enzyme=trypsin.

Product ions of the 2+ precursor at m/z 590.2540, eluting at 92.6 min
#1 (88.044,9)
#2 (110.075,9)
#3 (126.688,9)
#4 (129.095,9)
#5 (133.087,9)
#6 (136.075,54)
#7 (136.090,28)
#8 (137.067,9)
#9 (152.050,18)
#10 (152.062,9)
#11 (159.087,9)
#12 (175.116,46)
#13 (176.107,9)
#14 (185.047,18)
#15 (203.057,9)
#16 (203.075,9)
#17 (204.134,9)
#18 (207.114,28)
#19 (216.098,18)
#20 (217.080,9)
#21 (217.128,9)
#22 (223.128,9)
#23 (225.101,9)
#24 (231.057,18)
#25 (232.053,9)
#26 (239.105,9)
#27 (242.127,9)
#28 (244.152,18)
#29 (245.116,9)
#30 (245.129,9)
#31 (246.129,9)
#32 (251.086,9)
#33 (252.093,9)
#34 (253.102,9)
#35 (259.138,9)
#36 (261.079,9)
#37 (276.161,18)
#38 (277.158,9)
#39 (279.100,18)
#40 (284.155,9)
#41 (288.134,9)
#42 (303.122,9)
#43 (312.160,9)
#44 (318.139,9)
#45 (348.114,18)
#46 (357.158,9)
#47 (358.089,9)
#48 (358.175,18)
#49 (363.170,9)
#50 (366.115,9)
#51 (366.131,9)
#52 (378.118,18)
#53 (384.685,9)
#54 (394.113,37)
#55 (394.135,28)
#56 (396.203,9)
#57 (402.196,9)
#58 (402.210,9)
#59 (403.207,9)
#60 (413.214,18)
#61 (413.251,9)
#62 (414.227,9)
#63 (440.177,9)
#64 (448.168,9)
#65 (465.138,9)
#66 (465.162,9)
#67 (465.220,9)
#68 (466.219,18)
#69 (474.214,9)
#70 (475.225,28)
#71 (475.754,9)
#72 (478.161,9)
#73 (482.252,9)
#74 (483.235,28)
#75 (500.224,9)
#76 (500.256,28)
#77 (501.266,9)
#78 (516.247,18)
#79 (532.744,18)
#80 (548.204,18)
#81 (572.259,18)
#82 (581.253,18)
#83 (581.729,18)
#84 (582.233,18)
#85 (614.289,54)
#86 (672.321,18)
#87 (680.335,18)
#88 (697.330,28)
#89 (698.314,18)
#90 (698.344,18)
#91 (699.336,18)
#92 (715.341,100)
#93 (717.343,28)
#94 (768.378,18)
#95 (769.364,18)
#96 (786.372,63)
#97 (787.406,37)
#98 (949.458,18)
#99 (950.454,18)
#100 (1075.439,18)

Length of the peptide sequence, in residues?
10 residues in total.

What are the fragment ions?
175.116 y(1) +R, 276.161 y(2) +T, 413.214 y(3) +H, 500.256 y(4) +S, 614.289 y(5) +N, 715.341 y(6) +T, 358.175 y(6)++, 786.372 y(7) +A, 949.458 y(8) +Y, 475.225 y(8)++, 532.744 y(9)++ +D, 231.057 b(2) +DD, 394.135 b(3) +Y, 465.162 b(4) +A, 259.138 y(2)-NH3, 396.203 y(3)-NH3, 482.252 y(4)-H2O, 483.235 y(4)-NH3, 697.330 y(6)-H2O, 698.314 y(6)-NH3, 768.378 y(7)-H2O, 769.364 y(7)-NH3, 384.685 y(7)-H2O++, 466.219 y(8)-H2O++, 548.204 b(5)-H2O, 203.057 a(2), 366.131 a(3), 581.253 p-H2O++, 581.729 p-NH3++, 216.098 internal-TN, 225.101 internal-SH, 279.100 internal-DY, 303.122 internal-TNS, 136.075 imm Y, 501.266 y(4) M+1, 582.233 p-NH3++ M+1, 698.344 y(6)-H2O M+1, 950.454 y(8) M+1

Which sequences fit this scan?
DDYATNSHTR [0.99]

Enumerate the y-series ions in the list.
y1, y2, y3, y4, y5, y6, y7, y8 and y9.